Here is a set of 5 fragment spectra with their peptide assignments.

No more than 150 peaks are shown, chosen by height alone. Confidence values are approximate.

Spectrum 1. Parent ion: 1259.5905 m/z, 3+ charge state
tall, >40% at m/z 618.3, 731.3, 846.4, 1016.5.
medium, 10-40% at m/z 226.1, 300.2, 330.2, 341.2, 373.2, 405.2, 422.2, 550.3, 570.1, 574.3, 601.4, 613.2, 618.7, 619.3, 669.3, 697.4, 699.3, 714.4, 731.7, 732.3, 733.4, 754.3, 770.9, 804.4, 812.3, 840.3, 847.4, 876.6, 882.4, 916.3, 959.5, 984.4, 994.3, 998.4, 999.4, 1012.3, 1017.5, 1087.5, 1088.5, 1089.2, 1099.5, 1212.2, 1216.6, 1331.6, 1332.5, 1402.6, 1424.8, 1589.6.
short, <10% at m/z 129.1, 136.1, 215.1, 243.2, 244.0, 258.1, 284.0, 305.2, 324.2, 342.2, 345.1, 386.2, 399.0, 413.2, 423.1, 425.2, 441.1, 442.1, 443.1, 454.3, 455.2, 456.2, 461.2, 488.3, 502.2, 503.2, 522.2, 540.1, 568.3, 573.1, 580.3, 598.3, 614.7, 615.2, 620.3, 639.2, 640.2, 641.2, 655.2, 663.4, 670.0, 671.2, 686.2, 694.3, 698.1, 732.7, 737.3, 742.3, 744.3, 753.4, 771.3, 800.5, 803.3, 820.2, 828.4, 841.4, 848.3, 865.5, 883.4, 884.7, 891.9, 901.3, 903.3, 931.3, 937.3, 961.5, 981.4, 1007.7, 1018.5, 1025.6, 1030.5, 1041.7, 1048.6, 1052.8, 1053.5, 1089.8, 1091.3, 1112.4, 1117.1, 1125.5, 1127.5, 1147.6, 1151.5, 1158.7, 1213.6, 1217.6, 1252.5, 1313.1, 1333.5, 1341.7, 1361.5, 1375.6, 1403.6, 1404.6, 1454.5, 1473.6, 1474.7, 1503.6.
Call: NKPPEMDVTIDVDEDTYILDAADEAGIDLPVSC(cam)R
Match confidence: high, 99%
Elemental formula: C160H254N40O61S2
Protein: FdxH (fdxH, Q9KJL1)
Peak assignments:
136.1,Imm-Y
215.1,a2
226.1,b2-NH3
243.2,b2
405.2,y3-NH3
422.2,y3
423.1,y3 13C
456.2,b8(2+)
618.3,y5
669.3,a6
697.4,b6
714.4,y6-NH3
731.3,y6
737.3,y14(2+)
812.3,b7
828.4,y7-H2O
846.4,y7
847.4,y7 13C
959.5,y8
1016.5,y9
1017.5,y9 13C
1087.5,y10
1125.5,b10
1216.6,y11
1217.6,y11 13C
1331.6,y12
1332.5,y12 13C
1402.6,y13
1403.6,y13 13C
1473.6,y14

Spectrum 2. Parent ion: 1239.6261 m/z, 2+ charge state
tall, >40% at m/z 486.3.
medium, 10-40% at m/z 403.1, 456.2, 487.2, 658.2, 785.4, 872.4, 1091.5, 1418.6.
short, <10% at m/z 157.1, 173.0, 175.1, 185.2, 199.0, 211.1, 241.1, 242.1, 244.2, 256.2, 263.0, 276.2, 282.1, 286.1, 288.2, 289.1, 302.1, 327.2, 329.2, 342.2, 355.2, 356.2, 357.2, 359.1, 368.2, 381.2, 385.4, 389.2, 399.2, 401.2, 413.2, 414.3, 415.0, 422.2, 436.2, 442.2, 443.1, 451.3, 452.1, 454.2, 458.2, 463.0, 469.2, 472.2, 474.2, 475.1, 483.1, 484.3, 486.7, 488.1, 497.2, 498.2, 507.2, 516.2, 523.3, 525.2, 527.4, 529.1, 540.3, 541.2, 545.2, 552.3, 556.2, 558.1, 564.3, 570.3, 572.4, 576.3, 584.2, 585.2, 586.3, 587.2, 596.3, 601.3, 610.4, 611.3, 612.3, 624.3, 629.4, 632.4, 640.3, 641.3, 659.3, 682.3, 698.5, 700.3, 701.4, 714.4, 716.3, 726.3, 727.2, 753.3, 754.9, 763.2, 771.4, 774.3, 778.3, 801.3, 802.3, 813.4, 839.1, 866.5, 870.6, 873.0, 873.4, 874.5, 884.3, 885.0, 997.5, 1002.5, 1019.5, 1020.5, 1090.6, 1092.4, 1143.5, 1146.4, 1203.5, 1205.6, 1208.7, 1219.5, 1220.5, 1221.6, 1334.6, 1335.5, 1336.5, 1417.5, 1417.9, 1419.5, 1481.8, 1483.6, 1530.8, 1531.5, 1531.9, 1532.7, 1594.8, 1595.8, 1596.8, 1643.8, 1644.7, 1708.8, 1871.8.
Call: ALATDADILLM(ox)DEAFSALDPLTR
Match confidence: high, 99%
Elemental formula: C108H176N26O38S
Protein: Glycine betaine/L-proline ABC transporter, ATPase subunit (Tery_4109, Q10XA7)
Peak assignments:
175.1,y1
185.2,b2
256.2,b3
276.2,y2
329.2,a4
357.2,b4
389.2,y3
454.2,b5-H2O
469.2,y4-NH3
472.2,b5
486.3,y4
525.2,b6-H2O
601.3,y5
640.3,b7-H2O
658.2,b7
659.3,b7 13C
714.4,y6
753.3,b8-H2O
771.4,b8
785.4,y7
866.5,b9-H2O
872.4,y8
884.3,b9
997.5,b10
1019.5,y9
1090.6,y10
1334.6,y12
1335.5,y12 13C
1594.8,y14
1595.8,y14 13C

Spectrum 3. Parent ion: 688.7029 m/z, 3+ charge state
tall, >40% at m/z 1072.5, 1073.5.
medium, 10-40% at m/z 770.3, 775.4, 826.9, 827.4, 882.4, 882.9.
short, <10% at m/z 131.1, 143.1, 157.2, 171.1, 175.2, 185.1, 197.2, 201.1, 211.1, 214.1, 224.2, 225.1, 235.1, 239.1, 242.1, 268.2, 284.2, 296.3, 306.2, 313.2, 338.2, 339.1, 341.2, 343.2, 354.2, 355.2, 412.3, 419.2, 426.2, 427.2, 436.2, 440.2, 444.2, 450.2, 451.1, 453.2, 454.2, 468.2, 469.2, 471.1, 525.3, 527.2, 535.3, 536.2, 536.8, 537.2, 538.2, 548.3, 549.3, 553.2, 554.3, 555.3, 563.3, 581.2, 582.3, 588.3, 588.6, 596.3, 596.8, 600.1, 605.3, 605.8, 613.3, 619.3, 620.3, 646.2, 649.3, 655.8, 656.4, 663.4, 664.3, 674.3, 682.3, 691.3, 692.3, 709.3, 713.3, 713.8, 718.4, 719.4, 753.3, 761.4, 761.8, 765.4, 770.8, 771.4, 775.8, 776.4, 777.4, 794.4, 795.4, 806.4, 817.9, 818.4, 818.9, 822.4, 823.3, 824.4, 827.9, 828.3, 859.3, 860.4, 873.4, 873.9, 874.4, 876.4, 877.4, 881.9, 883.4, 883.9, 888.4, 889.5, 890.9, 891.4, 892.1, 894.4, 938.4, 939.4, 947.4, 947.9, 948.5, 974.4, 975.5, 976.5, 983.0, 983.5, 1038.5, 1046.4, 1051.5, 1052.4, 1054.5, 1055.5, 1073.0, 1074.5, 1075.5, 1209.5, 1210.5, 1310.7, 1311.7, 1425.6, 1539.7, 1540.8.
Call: VAIQLNDTHPSIGVAELMR
Match confidence: high, 99%
Elemental formula: C89H150N26O28S
Protein: Alpha-1,4 glucan phosphorylase (Tery_0218, Q119W7)
Peak assignments:
143.1,a2
171.1,b2
175.2,y1
284.2,b3
412.3,b4
419.2,y3
548.3,y4
549.3,y4 13C
605.3,y11(2+)
619.3,y5
620.3,y5 13C
713.3,y13(2+)
718.4,y6
719.4,y6 13C
770.3,y14(2+)
775.4,y7
826.9,y15(2+)
882.9,y16-NH3(2+)
888.4,y8
889.5,y8 13C
890.9,y16(2+)
947.4,y17(2+)
1072.5,y10
1209.5,y11
1210.5,y11 13C
1425.6,y13

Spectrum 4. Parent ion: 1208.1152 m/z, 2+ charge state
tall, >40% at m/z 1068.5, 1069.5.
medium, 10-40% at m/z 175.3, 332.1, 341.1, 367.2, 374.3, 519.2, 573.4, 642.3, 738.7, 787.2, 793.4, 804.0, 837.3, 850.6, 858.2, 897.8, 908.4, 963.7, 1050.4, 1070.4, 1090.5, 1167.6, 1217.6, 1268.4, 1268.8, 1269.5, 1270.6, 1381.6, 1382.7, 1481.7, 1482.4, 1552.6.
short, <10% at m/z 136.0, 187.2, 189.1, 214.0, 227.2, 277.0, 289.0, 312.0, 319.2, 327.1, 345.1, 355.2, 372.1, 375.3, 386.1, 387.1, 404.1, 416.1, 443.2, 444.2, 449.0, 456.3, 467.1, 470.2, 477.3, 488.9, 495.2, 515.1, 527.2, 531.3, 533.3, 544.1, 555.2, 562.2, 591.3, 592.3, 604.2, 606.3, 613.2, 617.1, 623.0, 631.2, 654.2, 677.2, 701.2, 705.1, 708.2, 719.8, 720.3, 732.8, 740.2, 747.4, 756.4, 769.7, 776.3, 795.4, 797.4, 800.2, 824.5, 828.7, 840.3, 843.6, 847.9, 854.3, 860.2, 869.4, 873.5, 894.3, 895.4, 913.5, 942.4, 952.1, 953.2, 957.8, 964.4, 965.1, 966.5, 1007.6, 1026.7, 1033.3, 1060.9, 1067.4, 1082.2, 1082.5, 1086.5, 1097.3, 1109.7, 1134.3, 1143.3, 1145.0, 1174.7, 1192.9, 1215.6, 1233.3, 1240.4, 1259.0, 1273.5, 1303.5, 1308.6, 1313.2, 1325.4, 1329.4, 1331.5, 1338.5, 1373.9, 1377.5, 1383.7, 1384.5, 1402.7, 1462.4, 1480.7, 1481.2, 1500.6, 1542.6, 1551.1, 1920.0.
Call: YLGDSVTQAVITVPAYFTDAQR
Match confidence: high, 99%
Elemental formula: C109H167N27O35
Protein: Chaperone protein DnaK (dnaK, Q114R4)
Peak assignments:
175.3,y1
374.3,y3
375.3,y3 13C
449.0,b4
708.2,a7
720.3,y6-NH3
840.3,y15(2+)
1050.4,y9-H2O
1068.5,y9
1069.5,y9 13C
1167.6,y10
1268.4,y11
1381.6,y12
1382.7,y12 13C
1480.7,y13

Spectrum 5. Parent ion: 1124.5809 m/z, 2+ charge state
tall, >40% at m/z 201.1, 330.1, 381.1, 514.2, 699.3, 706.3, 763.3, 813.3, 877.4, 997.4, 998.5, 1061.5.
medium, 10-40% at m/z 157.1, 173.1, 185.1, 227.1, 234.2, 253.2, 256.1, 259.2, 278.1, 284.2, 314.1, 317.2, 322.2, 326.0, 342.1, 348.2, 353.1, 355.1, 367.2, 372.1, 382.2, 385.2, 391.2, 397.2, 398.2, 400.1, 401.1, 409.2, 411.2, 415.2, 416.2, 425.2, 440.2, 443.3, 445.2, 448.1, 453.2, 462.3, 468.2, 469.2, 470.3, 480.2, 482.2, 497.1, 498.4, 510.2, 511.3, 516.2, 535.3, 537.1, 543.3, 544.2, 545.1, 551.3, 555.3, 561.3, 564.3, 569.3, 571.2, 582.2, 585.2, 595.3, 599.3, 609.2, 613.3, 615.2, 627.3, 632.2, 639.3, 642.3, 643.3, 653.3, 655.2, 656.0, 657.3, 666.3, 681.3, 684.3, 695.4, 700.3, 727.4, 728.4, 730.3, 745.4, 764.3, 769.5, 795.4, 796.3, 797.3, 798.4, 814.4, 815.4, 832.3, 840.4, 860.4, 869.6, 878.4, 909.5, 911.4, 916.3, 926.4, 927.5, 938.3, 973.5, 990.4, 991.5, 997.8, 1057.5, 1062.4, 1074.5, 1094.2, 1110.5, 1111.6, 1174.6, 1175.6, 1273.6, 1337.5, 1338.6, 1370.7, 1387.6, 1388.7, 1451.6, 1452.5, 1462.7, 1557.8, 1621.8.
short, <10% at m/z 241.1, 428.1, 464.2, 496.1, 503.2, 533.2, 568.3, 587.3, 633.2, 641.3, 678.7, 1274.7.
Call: AIAEELGLNYIAINGPEVM(ox)SK
Match confidence: high, 99%
Elemental formula: C99H162N24O33S
Protein: Vesicle-fusing ATPase (Tery_2337, Q112L7)
Peak assignments:
157.1,a2
185.1,b2
234.2,y2
256.1,b3
367.2,b4-H2O
381.1,y3
382.2,y3 13C
385.2,b4
480.2,y4
514.2,b5
599.3,a6
609.2,y5
627.3,b6
666.3,b7-H2O
684.3,b7
706.3,y6
745.4,y7-H2O
763.3,y7
764.3,y7 13C
860.4,y8-NH3
877.4,y8
878.4,y8 13C
911.4,b9
973.5,y9-NH3
990.4,y9
991.5,y9 13C
997.4,y18(2+)
1057.5,b10-NH3
1061.5,y10
1062.4,y10 13C
1074.5,b10
1174.6,y11
1337.5,y12
1338.6,y12 13C
1451.6,y13
1452.5,y13 13C
1621.8,y15

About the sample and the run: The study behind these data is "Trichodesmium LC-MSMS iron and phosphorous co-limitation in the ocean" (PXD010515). The sample material stems from Trichodesmium erythraeum IMS101. Sample conditions: strain: IMS101. Cleavage enzyme: trypsin. Data were collected on Orbitrap Fusion. The fragment scans are low resolution (about ±0.5 m/z).